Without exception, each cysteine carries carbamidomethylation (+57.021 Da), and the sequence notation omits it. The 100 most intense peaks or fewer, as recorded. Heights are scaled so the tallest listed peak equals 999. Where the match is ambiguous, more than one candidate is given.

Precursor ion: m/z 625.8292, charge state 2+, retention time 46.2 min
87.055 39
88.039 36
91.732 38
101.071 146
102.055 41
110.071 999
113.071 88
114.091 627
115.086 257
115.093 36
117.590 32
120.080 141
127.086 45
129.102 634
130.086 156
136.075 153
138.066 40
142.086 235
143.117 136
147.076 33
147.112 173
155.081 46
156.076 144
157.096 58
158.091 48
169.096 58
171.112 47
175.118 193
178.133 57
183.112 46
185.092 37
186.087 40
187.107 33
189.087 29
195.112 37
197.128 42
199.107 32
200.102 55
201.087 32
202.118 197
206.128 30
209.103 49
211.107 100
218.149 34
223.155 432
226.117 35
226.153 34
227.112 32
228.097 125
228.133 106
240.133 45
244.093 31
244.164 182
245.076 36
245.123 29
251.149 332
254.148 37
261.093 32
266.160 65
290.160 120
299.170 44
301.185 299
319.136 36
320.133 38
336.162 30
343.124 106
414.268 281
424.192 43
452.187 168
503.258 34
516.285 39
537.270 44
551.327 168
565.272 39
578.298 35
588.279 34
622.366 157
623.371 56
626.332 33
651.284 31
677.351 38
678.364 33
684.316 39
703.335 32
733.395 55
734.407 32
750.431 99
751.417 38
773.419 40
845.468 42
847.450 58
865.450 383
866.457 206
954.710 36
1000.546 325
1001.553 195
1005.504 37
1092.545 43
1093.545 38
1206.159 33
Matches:
1. [Carbamyl]-VSRDQAHLGPK 99%
Formula: C52H87N19O17 | Calculated monoisotopic mass: 1249.6527 Da | Explained intensity: 43% | Species: Homo sapiens | Precursor neutral mass: 1249.644 Da
Identified fragments: {"88.04": "immonium D", "101.07": "immonium Q", "110.07": "immonium H", "115.09": "a1", "129.10": "y1-18", "130.09": "y1-17", "147.11": "y1", "202.12": "a2", "226.15": "y2-18", "244.16": "y2", "301.19": "y3", "414.27": "y4", "452.19": "internal DQAH", "551.33": "y5", "622.37": "y6", "623.37": "y6 M+1", "733.40": "y7-17", "865.45": "y8", "866.46": "y8 M+1"}

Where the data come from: Source species: Homo sapiens. Sample details: material: colon mucosa biopsy; clinical group: rheumatoid arthritis, gastrointestinal healthy; method: label-free LC-MS/MS, Q Exactive Plus, positive DDA. Protease for the digest: trypsin. Fragmentation technique: HCD.